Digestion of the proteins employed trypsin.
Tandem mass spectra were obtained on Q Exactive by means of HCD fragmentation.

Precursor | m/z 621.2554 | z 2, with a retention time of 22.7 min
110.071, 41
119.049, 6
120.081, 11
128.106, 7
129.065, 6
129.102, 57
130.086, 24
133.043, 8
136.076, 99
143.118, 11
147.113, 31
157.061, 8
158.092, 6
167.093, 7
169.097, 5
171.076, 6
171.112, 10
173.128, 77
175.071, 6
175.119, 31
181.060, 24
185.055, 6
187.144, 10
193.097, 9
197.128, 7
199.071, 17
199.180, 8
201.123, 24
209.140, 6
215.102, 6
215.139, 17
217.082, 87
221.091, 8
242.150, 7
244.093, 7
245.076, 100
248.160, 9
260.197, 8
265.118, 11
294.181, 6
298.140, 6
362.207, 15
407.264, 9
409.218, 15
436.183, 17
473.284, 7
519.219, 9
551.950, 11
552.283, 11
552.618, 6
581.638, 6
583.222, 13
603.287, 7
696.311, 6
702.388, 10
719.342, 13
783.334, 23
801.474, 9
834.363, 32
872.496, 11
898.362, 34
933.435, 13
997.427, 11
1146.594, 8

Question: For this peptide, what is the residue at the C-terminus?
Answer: K, that is, lysine.

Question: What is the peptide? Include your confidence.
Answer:
1. DEVDSLM[+15.9949]C[+57.0215]EK | confident

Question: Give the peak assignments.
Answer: 147.113 is y1 +K, 436.183 is y3 +C[+57.0215]E, 583.222 is y4 +M[+15.9949], 696.311 is y5 +L, 783.334 is y6 +S, 898.362 is y7 +D, 997.427 is y8 +V, 245.076 is b2 +DE, 129.102 is y1-H2O, 130.086 is y1-NH3, 519.219 is y4-CH4SO, 719.342 is y6-CH4SO, 834.363 is y7-CH4SO, 933.435 is y8-CH4SO, 217.082 is a2, 133.043 is imm. C(cam)

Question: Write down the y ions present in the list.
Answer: y1, y3, y4, y5, y6, y7 and y8.

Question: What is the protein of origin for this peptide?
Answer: Serine/threonine-protein kinase N2 (PKN2, Q16513), residues 697 to 706.

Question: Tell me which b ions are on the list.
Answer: b2.

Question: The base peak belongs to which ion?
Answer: The ion b2 accounts for m/z 245.076: the first 2 residues (DE), charge 1+.